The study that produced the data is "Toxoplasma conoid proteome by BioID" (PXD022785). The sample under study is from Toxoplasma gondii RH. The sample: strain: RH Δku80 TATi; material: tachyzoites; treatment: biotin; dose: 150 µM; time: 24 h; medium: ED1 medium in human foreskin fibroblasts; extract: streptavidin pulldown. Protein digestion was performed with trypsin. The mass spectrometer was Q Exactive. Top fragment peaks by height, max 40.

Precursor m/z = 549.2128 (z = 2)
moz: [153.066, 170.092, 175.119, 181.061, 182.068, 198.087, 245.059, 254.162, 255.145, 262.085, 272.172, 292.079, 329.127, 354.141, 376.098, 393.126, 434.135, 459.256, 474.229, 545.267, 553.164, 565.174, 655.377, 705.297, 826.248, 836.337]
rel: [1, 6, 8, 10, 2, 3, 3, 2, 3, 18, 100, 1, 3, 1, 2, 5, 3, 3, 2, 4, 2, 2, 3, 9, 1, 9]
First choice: NM(ox)MC(cam)ASDPR
ID confidence: 0.99
Chemical formula: C40H68N14O16S3
Intensity explained: 86%
Protein's organism: Toxoplasma gondii
Peaks accounted for:
175.119: y(1)
198.087: b(2)-CH4SO
245.059: b(2)-NH3
254.162: y(2)-H2O
255.145: y(2)-NH3
262.085: b(2)
272.172: y(2)
292.079: internal MC(cam)
329.127: b(3)-CH4SO
376.098: b(3)-NH3
393.126: b(3)
434.135: internal C(cam)ASD
474.229: y(4)
545.267: y(5)
705.297: y(6)
826.248: b(7)
836.337: y(7)